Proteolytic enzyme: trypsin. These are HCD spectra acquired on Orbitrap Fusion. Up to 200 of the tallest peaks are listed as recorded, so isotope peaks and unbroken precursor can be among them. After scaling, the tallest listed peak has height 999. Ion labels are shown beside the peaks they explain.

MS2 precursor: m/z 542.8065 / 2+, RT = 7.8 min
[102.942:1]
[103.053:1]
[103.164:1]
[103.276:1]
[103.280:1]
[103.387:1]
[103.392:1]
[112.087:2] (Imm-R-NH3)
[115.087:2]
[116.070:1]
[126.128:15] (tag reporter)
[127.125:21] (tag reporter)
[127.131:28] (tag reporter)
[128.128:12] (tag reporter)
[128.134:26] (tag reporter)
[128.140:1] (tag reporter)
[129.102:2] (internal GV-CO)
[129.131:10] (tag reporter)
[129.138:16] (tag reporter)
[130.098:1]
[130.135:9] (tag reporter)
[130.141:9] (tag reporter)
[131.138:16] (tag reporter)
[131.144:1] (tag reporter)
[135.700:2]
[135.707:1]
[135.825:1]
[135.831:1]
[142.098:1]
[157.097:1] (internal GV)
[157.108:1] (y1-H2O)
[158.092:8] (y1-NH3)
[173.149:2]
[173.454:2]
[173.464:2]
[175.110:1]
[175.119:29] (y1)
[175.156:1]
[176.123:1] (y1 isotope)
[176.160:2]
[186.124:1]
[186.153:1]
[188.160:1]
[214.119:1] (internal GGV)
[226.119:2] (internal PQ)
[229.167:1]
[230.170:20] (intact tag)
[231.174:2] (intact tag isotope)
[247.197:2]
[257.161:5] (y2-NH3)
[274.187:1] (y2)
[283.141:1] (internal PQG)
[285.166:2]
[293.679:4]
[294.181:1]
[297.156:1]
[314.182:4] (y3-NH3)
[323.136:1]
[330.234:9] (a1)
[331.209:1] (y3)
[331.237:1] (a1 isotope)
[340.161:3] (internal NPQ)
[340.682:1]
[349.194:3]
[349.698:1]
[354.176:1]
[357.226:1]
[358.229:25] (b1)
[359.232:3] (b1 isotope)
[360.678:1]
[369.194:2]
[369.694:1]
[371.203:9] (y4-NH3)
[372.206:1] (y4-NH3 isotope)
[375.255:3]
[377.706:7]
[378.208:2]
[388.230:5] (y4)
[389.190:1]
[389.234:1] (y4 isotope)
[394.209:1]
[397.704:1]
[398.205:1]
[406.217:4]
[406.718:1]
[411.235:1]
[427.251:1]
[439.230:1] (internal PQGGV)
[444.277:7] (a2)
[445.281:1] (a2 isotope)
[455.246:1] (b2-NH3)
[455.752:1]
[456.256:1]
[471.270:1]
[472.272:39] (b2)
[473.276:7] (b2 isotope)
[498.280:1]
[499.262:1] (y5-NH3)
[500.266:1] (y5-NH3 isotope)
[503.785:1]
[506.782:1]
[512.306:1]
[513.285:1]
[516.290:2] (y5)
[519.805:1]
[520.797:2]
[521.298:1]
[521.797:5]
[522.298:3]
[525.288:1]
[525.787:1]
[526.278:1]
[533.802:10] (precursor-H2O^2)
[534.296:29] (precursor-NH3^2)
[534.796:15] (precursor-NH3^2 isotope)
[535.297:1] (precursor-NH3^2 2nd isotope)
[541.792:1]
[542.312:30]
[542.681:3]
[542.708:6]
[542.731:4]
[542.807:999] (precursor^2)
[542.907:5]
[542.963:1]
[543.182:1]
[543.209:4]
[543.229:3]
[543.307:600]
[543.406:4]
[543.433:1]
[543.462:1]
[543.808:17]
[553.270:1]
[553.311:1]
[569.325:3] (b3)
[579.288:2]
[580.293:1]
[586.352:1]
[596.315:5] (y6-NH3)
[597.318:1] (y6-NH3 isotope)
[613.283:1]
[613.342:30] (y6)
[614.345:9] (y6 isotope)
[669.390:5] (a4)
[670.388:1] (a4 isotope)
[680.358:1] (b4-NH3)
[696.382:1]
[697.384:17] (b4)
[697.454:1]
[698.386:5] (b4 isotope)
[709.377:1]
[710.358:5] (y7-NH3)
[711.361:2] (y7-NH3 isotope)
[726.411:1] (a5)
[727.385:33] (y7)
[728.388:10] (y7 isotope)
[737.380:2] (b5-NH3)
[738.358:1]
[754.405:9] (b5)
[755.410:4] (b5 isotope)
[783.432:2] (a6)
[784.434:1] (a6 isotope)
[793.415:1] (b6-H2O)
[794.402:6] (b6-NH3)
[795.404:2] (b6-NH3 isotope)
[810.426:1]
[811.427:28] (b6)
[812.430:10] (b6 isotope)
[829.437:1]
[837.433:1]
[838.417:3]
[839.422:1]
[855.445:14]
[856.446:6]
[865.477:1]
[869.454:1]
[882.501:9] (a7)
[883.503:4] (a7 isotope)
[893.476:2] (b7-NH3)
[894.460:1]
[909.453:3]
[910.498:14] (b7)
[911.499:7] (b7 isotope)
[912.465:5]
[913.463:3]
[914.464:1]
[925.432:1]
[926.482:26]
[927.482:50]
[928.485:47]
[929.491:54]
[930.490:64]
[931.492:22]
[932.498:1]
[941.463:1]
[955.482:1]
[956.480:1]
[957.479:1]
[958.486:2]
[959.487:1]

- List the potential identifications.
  {"[+229.1629]-QNPQGGVR": "99%"}

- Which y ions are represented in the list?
  y1, y2, y3, y4, y5, y6 and y7.